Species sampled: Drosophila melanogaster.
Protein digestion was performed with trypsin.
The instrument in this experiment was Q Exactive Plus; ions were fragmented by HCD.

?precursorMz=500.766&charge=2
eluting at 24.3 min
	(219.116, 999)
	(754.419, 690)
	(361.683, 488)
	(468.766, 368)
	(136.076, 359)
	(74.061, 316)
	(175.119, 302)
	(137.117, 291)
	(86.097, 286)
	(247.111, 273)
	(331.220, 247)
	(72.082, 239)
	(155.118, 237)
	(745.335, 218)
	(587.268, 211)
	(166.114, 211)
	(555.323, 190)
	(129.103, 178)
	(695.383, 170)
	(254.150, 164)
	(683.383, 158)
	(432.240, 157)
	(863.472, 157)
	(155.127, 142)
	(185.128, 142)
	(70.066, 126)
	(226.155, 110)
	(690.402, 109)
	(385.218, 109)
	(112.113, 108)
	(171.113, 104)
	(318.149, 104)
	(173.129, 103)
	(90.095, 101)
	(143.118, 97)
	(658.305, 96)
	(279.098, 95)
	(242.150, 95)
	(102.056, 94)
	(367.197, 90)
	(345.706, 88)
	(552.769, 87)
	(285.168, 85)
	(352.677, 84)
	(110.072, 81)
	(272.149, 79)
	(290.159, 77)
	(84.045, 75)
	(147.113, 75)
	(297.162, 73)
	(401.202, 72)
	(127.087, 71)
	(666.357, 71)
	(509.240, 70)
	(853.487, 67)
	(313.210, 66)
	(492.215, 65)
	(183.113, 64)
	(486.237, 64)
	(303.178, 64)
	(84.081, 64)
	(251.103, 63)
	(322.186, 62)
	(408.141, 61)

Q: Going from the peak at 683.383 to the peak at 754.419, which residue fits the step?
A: A difference of 71.036 is observed; it matches alanine (A), residue mass 71.037.

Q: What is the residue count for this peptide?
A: Number of residues: 9.

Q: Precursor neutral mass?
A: In daltons, 999.517, from (m/z − 1.00728) × 2.

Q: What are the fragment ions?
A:
155.127  y1 +K[Label:13C(6)15N(2)]
385.218  y3 +TE
555.323  y5 +GL
683.383  y6 +Q
754.419  y7 +A
853.487  y8 +V
247.111  b2 +M[Oxidation]V
318.149  b3 +A
137.117  y1-H2O
666.357  y6-NH3
183.113  b2-CH4SO
254.150  b3-CH4SO
219.116  a2
468.766  precursor-CH4SO^2
401.202  internal-GLTE
72.082  Imm-V
74.061  Imm-T
84.045  Imm-E-H2O
86.097  Imm-L/I
102.056  Imm-E

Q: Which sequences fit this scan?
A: M[Oxidation]VAQGLTEK[Label:13C(6)15N(2)]
Assignment confidence: 0.99